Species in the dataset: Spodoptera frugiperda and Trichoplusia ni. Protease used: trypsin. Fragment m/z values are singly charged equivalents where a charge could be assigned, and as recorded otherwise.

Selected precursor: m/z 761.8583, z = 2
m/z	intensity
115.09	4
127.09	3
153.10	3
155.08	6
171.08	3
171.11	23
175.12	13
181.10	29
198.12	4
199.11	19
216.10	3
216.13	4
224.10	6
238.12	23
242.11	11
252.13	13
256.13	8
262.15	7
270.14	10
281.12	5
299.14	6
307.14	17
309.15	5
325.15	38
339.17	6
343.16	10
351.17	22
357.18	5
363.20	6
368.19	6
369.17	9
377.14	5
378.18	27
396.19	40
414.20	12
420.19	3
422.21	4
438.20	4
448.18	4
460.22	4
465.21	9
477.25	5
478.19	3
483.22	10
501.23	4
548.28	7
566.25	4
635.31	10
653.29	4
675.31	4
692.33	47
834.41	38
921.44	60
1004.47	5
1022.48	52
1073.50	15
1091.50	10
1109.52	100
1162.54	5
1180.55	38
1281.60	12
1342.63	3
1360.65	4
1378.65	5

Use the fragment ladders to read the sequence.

The neutral mass of the precursor (m/z 761.8583, 2+) is 1521.702 Da.

Beginning at water plus a proton (19.018), read the y ions from the C-terminus:
y1 175.12: +156.10 = R
y2 262.15: +87.03 = S
y3 363.20: +101.05 = T
y4 477.25: +114.05 = N
y5 548.28: +71.03 = A
y6 635.31: +87.03 = S
y7 692.33: +57.02 = G
y9 834.41: +142.08 = a gap consistent with A + A
y10 921.44: +87.03 = S
y11 1022.48: +101.04 = T
y12 1109.52: +87.04 = S
y13 1180.55: +71.03 = A
y14 1281.60: +101.05 = T
y15 1378.65: +97.05 = P
The whole peptide (MH+) lies 144.06 above the last y ion, matching a gap (could be G + S, in either order)

Here is the b series, read from the N-terminus and starting from a proton (1.007):
b(n) 242.11: +241.10 = an unread stretch
b(n) 343.16: +101.05 = T
b(n) 414.20: +71.04 = A
b(n) 501.23: +87.03 = S

From these steps alone: {144.06}PTASTS{142.08}GSANTSR.

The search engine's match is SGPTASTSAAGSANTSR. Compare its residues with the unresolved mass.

144.06 = SG (calculated 144.053)
142.08 = AA (calculated 142.074)
The peptide's calculated mass is 1521.702 Da.

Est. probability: 0.99
Assigned peaks: internal GP-CO = 127.09; internal GP = 155.08; internal PT-CO = 171.11; y1 = 175.12; internal PT-H2O = 181.10; internal PT = 199.11; internal NT = 216.10; b3-H2O = 224.10; internal GPT-H2O = 238.12; b3 = 242.11; internal PTA-H2O = 252.13; internal GPT = 256.13; y2 = 262.15; internal PTA = 270.14; b4-H2O = 325.15; b4 = 343.16; internal PTAS = 357.18; y3 = 363.20; b5-H2O = 396.19; b5 = 414.20; y4 = 477.25; b6-H2O = 483.22; b6 = 501.23; y5 = 548.28; y6 = 635.31; y7-NH3 = 675.31; y7 = 692.33; y9 = 834.41; y10 = 921.44; y11-H2O = 1004.47; y11 = 1022.48; y12-H2O = 1091.50; y12 = 1109.52; y13-H2O = 1162.54; y13 = 1180.55; y14 = 1281.60; y15-H2O = 1360.65; y15 = 1378.65